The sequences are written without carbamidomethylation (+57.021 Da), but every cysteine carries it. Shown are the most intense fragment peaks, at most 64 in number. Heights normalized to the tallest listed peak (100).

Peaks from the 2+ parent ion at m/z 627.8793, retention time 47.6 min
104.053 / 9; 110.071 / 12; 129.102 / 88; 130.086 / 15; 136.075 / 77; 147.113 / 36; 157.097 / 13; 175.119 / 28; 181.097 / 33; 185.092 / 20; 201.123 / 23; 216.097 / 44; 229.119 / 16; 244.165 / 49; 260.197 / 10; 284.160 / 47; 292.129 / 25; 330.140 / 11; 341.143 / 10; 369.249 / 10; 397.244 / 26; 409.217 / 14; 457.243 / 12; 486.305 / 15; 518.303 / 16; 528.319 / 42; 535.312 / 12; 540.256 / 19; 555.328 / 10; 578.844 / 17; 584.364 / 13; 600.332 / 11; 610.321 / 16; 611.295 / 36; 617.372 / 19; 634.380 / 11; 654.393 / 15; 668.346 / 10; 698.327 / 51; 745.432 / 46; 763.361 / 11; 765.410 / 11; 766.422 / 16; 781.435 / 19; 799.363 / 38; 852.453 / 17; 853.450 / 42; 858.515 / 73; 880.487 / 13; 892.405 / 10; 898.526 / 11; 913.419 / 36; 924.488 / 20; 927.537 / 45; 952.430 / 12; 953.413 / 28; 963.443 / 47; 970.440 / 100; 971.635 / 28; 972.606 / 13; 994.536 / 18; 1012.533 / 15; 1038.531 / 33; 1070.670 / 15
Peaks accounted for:
858.515,y8
284.160,b3
745.432,y7
175.119,y1
397.244,b4
185.092,b2
617.372,y6
518.303,y5
1070.670,y10
486.305,y9++
584.364,y11++
157.097,a2
369.249,a4
Rank 1: SPVILQVSKGAR (0.99)
Mods: none; Chemical formula: C55H99N17O16; Calculated mass: 1253.7456 Da; Mass error: -1.2 ppm; Matched intensity: 21%; Bonds covered: 8 of 11; Neutral mass: 1253.744 Da; Order not shown by the fragments: S8-A11
Likely also present: TNNASMVTSSLK (2+, m/z 626.81): y1 147.113, b2 216.097, y2 260.197, b3 330.140, y5 535.312, y6 634.380, y8 852.453

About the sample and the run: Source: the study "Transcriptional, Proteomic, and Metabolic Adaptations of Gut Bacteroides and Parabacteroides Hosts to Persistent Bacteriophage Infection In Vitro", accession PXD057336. Proteins were digested with trypsin. MS2 spectra: HCD, acquired on Orbitrap Exploris 480.